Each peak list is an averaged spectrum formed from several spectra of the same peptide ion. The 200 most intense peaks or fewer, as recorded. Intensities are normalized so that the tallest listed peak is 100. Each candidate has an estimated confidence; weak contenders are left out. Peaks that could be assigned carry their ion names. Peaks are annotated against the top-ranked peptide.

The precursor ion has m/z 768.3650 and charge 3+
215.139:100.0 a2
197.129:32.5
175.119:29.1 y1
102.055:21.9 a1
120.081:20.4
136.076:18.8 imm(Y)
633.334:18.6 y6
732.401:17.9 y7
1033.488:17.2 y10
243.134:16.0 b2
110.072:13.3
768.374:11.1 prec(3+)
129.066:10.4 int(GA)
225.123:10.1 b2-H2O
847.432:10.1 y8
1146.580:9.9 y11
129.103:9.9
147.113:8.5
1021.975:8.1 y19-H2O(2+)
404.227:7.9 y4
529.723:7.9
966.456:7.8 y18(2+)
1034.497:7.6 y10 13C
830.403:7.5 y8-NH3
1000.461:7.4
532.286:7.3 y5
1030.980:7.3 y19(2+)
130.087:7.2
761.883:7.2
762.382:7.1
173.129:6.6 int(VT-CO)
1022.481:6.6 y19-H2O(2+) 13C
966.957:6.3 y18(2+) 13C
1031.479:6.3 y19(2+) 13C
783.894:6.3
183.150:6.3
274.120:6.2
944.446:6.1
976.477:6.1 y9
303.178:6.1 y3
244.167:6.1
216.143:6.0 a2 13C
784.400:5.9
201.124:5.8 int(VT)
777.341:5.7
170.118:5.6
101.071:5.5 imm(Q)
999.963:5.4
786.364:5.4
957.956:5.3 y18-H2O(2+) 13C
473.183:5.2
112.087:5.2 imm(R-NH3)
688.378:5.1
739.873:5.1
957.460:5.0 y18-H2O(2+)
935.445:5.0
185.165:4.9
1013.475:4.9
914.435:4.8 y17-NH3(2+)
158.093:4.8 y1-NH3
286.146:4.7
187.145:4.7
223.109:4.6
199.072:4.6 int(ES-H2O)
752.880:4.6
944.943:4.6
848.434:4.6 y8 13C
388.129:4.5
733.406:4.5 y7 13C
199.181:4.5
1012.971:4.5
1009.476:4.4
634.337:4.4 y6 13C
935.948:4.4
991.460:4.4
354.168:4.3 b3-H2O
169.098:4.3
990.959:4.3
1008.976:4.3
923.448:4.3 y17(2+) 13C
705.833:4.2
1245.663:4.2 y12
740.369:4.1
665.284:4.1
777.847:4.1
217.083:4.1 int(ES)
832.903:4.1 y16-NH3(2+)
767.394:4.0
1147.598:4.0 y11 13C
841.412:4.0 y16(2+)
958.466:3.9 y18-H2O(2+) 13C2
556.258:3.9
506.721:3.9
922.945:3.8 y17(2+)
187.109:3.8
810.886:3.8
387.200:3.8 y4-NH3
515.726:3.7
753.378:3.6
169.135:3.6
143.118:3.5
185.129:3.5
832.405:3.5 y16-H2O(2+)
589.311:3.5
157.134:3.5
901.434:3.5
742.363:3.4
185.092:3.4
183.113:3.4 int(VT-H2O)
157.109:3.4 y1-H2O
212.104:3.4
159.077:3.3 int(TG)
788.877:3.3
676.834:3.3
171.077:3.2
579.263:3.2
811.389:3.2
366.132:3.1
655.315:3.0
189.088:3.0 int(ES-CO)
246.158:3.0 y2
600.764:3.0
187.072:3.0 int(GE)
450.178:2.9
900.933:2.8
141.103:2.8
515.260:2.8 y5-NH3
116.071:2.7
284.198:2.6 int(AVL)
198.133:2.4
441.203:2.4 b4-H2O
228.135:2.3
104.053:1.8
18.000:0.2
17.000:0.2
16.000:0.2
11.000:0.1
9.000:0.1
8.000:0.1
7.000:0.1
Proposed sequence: EIESYDAVLVLGEDVTQTGAR plus a potassium ion in place of a proton (+37.956 Da), site not determined
Estimated confidence: 99%
Close rivals: nothing close
Source protein: NADH-quinone oxidoreductase subunit G (nuoG, P33602); Position in protein: 368-388

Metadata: The sample was prepared from Escherichia coli. Fragmentation type: HCD.